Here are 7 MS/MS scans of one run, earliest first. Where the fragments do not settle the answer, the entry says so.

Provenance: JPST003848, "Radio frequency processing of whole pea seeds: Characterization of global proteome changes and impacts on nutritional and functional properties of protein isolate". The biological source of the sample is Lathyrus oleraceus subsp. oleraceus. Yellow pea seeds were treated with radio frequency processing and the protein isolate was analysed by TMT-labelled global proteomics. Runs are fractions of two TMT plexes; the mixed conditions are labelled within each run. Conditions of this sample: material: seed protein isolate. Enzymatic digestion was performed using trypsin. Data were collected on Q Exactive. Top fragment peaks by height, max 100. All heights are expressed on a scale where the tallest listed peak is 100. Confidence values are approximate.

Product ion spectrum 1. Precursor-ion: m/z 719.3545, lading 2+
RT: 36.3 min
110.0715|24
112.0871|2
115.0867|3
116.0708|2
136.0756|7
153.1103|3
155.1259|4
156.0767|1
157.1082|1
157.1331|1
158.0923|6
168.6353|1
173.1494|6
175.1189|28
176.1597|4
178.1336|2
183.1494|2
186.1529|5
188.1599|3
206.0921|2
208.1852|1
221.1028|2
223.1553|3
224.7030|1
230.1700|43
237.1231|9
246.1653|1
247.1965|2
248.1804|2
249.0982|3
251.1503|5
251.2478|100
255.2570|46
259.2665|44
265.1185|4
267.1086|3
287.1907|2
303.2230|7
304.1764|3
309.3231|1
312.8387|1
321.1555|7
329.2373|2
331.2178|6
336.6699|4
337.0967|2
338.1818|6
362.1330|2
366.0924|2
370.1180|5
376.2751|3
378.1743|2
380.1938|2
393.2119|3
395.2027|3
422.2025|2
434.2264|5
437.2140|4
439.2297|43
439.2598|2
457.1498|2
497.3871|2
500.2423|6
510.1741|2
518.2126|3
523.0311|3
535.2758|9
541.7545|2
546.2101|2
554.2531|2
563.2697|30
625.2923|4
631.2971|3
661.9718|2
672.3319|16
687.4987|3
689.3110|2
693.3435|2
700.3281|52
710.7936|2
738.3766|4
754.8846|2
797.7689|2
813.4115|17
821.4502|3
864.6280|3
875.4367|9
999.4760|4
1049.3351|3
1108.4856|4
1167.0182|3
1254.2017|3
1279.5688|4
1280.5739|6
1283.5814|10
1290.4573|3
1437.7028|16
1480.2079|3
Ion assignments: 700.3281 = b4, 439.2297 = y3, 230.1700 = whole tag, 563.2697 = b3, 175.1189 = y1, 110.0715 = immonium H, 813.4115 = b5, 672.3319 = a4, 1437.7028 = precursor, 535.2758 = a3, 875.4367 = y7, 136.0756 = immonium Y, 321.1555 = y2-NH3, 303.2230 = a1, 338.1818 = y2, 331.2178 = b1, 500.2423 = b7 2+, 158.0923 = y1-NH3, 370.1180 = internal CEH, 434.2264 = b2, 625.2923 = y5, 999.4760 = b7, 738.3766 = y6, 437.2140 = internal HLAD, 112.0871 = immonium R-NH3, 422.2025 = y3-NH3, 541.7545 = b8-H2O 2+, 554.2531 = y4, 380.1938 = internal EHL, 157.1082 = y1-H2O
Match: [+229.1629]-TCEHLADTYR [0.90]

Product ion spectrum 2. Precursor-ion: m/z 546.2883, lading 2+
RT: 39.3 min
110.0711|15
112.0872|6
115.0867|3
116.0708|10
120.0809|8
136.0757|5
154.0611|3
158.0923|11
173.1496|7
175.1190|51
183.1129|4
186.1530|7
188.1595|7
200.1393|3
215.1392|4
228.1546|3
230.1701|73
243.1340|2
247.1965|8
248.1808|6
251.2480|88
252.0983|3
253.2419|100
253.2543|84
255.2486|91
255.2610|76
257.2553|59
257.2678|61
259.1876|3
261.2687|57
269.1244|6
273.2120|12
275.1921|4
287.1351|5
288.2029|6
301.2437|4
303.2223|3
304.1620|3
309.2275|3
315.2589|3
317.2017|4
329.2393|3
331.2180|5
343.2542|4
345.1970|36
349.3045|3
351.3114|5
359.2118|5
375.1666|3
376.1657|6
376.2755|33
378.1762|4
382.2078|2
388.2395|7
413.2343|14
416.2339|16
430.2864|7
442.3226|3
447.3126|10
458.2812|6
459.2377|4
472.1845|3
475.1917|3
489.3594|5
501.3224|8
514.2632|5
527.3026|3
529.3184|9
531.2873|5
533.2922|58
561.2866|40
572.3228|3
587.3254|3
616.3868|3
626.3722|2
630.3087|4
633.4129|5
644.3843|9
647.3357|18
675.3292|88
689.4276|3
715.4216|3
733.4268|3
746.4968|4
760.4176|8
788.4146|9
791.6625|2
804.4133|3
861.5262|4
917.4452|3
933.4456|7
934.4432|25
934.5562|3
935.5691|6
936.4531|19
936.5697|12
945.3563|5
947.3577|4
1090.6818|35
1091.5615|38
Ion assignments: 675.3292 = b4, 230.1701 = whole tag, 533.2922 = a3, 175.1190 = y1, 561.2866 = b3, 1091.5615 = precursor, 345.1970 = b1, 647.3357 = a4, 158.0923 = y1-NH3, 788.4146 = b5, 760.4176 = a5, 120.0809 = immonium F, 112.0872 = immonium R-NH3, 514.2632 = y4-NH3, 287.1351 = y2-NH3, 531.2873 = y4, 317.2017 = a1, 304.1620 = y2
Match: [+229.1629]-DS[-18.0106]FNLER [0.85]

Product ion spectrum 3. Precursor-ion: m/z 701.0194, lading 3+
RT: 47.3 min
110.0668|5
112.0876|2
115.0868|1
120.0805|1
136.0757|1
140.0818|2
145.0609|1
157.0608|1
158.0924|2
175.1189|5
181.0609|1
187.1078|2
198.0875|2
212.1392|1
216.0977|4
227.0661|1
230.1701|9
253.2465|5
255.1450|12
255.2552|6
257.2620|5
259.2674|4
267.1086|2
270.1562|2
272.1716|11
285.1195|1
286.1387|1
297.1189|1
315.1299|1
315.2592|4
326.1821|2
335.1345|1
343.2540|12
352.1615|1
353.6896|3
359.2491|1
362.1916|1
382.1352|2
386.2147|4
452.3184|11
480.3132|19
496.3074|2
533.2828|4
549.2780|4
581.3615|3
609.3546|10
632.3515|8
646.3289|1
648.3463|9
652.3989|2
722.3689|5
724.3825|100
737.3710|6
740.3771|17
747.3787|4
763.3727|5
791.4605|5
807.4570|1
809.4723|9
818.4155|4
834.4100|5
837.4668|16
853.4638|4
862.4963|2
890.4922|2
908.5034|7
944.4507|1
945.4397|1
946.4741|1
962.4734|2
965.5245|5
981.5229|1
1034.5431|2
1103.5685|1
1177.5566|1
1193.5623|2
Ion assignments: no ion series assigned
Match: unidentified

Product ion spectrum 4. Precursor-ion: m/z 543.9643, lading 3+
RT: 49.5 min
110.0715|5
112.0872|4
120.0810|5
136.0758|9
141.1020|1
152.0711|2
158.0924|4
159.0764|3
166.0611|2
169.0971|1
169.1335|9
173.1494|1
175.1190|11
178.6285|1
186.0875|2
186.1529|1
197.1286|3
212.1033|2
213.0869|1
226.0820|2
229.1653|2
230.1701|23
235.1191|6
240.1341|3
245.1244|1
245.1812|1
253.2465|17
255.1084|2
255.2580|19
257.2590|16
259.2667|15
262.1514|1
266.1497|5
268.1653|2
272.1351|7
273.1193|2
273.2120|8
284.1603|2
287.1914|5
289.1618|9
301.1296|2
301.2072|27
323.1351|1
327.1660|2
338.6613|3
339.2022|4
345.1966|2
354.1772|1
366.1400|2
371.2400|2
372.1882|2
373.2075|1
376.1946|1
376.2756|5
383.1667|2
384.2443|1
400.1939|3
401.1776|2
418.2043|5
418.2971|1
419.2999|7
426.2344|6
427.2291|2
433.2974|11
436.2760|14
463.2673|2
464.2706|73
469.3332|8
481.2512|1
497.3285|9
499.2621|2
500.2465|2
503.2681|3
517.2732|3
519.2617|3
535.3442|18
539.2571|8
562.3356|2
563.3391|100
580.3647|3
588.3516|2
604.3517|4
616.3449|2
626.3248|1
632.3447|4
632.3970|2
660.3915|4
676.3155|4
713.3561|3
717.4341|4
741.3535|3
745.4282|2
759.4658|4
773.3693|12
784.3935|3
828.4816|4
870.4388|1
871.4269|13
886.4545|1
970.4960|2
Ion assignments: 563.3391 = b3, 464.2706 = b2, 301.2072 = b1, 230.1701 = whole tag, 535.3442 = a3, 436.2760 = a2, 871.4269 = y8, 175.1190 = y1, 289.1618 = y2, 136.0758 = immonium Y, 169.1335 = internal VP-CO, 273.2120 = a1, 272.1351 = y2-NH3, 266.1497 = internal PVS-H2O, 418.2043 = y3, 158.0924 = y1-NH3, 112.0872 = immonium R-NH3, 660.3915 = b4, 759.4658 = b5, 828.4816 = b6-H2O, 400.1939 = y3-H2O, 517.2732 = y4, 197.1286 = internal VP, 784.3935 = y7, 159.0764 = internal SA, 713.3561 = y6, 616.3449 = y5, 401.1776 = y3-NH3, 970.4960 = y9, 500.2465 = y4-NH3, 499.2621 = y4-H2O, 284.1603 = internal PVS, 632.3970 = a4
Match: [+229.1629]-AYVPVSAN[-17.0265]VVENR [0.75]

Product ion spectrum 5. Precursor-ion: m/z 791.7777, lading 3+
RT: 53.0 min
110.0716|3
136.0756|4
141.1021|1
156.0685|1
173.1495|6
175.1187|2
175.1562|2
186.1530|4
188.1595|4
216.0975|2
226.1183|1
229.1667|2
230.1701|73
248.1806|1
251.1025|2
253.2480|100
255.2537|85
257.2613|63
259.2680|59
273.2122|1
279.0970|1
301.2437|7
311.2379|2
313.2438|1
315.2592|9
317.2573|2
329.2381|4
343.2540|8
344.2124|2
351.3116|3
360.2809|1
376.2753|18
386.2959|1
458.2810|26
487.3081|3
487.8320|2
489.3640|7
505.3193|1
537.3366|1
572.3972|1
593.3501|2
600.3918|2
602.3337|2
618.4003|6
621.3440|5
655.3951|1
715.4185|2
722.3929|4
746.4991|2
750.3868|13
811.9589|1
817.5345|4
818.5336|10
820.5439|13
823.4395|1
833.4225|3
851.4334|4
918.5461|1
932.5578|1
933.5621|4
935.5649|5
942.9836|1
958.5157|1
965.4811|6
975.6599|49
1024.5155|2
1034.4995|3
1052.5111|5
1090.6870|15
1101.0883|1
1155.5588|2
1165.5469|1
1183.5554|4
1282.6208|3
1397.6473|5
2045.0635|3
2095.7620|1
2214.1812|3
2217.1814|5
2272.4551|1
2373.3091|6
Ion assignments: 230.1701 = whole tag, 975.6599 = y4, 458.2810 = b2, 376.2753 = y1, 1090.6870 = y5, 750.3868 = b4, 315.2592 = a1, 343.2540 = b1, 489.3640 = y2, 965.4811 = b6, 618.4003 = y3, 621.3440 = b3, 1052.5111 = b7, 1397.6473 = b10, 1183.5554 = b8, 136.0756 = immonium Y, 851.4334 = b5, 722.3929 = a4, 1034.4995 = b7-H2O, 833.4225 = b5-H2O, 1282.6208 = b9, 1155.5588 = a8, 600.3918 = y3-H2O, 602.3337 = internal N[+0.9840]K[+229.1629]E, 1024.5155 = a7, 593.3501 = a3, 715.4185 = internal N[+0.9840]K[+229.1629]EI, 1165.5469 = b8-H2O, 811.9589 = y10 2+, 537.3366 = y5-NH3 2+, 823.4395 = a5
Match: [+229.1629]-IDYETNSMVN[+0.9840]K[+229.1629]EIK[+229.1629] at M+1 [0.90]

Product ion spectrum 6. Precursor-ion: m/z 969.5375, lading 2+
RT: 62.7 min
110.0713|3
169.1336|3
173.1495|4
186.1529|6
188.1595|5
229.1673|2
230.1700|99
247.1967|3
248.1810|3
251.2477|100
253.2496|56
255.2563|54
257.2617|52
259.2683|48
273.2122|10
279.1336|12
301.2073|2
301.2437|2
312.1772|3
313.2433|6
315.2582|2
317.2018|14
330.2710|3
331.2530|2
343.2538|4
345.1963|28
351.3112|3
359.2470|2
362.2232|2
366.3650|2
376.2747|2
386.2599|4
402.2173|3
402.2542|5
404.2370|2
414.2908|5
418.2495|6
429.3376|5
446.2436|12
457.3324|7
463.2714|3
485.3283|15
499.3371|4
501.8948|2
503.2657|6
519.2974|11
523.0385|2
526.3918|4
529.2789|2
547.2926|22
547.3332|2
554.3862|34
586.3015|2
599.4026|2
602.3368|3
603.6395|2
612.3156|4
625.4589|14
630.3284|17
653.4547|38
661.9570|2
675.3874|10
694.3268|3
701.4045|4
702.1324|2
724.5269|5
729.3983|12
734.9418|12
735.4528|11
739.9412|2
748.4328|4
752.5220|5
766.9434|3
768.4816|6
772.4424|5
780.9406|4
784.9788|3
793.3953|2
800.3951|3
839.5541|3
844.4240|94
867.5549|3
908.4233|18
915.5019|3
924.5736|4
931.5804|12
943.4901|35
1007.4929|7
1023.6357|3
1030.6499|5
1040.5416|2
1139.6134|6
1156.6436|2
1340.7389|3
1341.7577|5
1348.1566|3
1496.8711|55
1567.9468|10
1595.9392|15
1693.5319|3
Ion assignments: 230.1700 = whole tag, 844.4240 = b6-CH4SO, 1496.8711 = b10-CH4SO, 943.4901 = b7-CH4SO, 345.1963 = b1, 547.2926 = b3, 908.4233 = b6, 630.3284 = b4-CH4SO, 1595.9392 = b11-CH4SO, 317.2018 = a1, 931.5804 = y6, 446.2436 = b2, 279.1336 = y2, 729.3983 = b5-CH4SO, 519.2974 = a3, 735.4528 = y4, 1007.4929 = b7, 418.2495 = a2, 1139.6134 = b9-CH4SO, 1030.6499 = y7, 780.9406 = b10 2+, 694.3268 = b4, 1040.5416 = b8-CH4SO, 529.2789 = b3-H2O, 793.3953 = b5
Match: [+229.1629]-DTTM[+15.9949]VDVPVK[+229.1629]VPY [0.90]

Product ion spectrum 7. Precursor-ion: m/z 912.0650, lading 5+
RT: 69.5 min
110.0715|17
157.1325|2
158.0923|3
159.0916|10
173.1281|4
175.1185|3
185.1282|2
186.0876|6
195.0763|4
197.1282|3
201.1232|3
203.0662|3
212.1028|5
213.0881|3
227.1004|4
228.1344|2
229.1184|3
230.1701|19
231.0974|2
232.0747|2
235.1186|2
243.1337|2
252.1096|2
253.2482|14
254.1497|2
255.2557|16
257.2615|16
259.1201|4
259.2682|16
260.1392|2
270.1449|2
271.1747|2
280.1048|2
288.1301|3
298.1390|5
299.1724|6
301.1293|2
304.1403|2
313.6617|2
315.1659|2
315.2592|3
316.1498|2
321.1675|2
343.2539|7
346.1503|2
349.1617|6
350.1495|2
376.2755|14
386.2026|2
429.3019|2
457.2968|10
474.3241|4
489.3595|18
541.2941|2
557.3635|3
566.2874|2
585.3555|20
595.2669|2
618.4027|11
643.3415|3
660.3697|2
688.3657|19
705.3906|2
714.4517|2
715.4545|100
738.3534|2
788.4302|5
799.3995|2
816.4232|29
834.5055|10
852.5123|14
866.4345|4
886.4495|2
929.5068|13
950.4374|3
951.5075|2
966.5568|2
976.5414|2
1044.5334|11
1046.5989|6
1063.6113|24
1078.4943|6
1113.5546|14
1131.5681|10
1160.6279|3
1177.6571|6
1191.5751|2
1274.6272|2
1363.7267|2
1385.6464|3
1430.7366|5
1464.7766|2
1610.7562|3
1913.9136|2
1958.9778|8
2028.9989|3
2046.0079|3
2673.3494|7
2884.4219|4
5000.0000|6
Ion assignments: 715.4545 = y4, 816.4232 = b5, 1063.6113 = y7, 585.3555 = b3, 230.1701 = whole tag, 688.3657 = b4, 489.3595 = y2, 110.0715 = immonium H, 852.5123 = y5, 376.2755 = y1, 1113.5546 = b8-H2O, 929.5068 = b6, 618.4027 = y3, 1044.5334 = b7, 159.0916 = immonium W, 834.5055 = y5-H2O, 1131.5681 = b8, 457.2968 = b2, 2673.3494 = y21, 343.2539 = b1, 299.1724 = internal INA, 1177.6571 = y8, 349.1617 = internal PNH, 186.0876 = internal NA, 298.1390 = internal LDS-H2O, 212.1028 = internal NP, 788.4302 = a5, 227.1004 = internal EP, 173.1281 = internal SI-CO, 201.1232 = internal SI, 203.0662 = internal DS, 557.3635 = a3, 158.0923 = internal NA-CO, 213.0881 = internal PD, 315.2592 = a1, 1160.6279 = y8-NH3, 229.1184 = internal LD, 316.1498 = internal LDS, 231.0974 = internal TE, 232.0747 = internal QC, 1464.7766 = y10, 228.1344 = internal IN, 1363.7267 = y9, 799.3995 = b5-NH3, 235.1186 = internal HP, 252.1096 = internal NH, 157.1325 = internal AL-CO, 386.2026 = internal SINA, 966.5568 = y6, 660.3697 = a4, 243.1337 = internal LE, 185.1282 = internal AL, 315.1659 = internal SIN, 429.3019 = a2, 301.1293 = internal WN
Match: [+229.1629]-LNQCQLDSINALEPDHRVESEAGLTETWNPNHPELK[+229.1629] [0.90]